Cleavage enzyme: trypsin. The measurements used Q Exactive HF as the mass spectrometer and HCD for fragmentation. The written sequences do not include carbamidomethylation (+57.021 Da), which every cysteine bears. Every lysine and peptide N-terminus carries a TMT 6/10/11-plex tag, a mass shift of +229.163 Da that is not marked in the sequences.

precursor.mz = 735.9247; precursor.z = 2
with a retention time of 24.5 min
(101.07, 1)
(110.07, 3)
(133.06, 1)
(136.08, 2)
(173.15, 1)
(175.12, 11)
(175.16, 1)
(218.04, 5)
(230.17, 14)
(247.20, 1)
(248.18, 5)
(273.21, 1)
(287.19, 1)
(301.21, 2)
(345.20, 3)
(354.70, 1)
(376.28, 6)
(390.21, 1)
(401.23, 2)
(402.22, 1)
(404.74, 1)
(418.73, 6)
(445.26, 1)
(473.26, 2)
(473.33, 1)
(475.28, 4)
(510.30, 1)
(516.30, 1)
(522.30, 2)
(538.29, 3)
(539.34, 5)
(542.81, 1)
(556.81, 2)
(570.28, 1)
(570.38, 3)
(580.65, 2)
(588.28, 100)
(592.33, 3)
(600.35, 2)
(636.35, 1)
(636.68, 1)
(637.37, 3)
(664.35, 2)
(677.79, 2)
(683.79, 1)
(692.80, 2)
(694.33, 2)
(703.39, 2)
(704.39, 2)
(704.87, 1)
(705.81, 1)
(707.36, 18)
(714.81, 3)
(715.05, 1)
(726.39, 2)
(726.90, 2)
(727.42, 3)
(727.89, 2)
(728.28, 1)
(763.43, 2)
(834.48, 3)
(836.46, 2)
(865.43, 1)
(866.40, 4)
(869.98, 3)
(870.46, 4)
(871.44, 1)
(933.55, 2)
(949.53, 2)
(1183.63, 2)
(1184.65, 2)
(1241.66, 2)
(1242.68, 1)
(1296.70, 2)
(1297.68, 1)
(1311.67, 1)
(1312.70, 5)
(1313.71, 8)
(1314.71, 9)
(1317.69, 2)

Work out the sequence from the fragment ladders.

Precursor: m/z 735.9247; charge: 2+; neutral mass: 1469.835 Da.

y series, read from the C-terminus, starting from water plus a proton (19.018):
y1 175.12: +156.10 = R
y(n) 522.30: +347.18 = residues left unassigned
y(n) 763.43: +241.13 = perhaps L/I + Q (order unknown)
y(n) 834.48: +71.05 = A
y(n) 933.55: +99.07 = V
y(n) 1184.65: +251.10 = perhaps H + N (order unknown)
Going from the last y ion to the whole peptide (MH+): 286.19 = G with the terminal +229.16

b fragments, read from the N-terminus, starting with one proton (1.007):
b1 287.19: +286.18 = G with the terminal +229.16
b(n) 401.23: +114.04 = a gap consistent with N, or G + G
b(n) 538.29: +137.06 = H
b(n) 637.37: +99.08 = V
b(n) 836.46: +199.09 = perhaps A + Q (order unknown)
b(n) 949.53: +113.07 = L/I
b(n) 1183.63: +234.10 = perhaps A + Y, or F + S, or H + P (order unknown)
b(n) 1296.70: +113.07 = L/I
Last b ion to whole peptide (MH+, less water): 156.13 = R

Across the two ladders, b 836.46 to the complement of y 763.43: 128.04 = Q

Sequence with mass gaps: G[114.04]HVAQL[234.10]LR. Mass does not tell L from I, so L stands for either.

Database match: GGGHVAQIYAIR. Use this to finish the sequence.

114.04 = GG (calculated 114.043)
234.10 = YA (calculated 234.100)
Peptide mass: 1469.831 Da (calculated).

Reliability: 99%
Matched peaks: 101.07 = imm Q | 110.07 = imm H | 136.08 = imm Y | 175.12 = y1 | 230.17 = whole tag | 287.19 = b1 | 354.70 = b6++ | 401.23 = b3 | 418.73 = b7++ | 475.28 = b8++ | 510.30 = a4 | 522.30 = y4 | 538.29 = b4 | 556.81 = b9++ | 592.33 = b10++ | 637.37 = b5 | 726.90 = prec-H2O++ | 727.42 = prec-NH3++ | 763.43 = y6 | 834.48 = y7 | 836.46 = b7 | 933.55 = y8 | 949.53 = b8 | 1183.63 = b10 | 1184.65 = y11 | 1296.70 = b11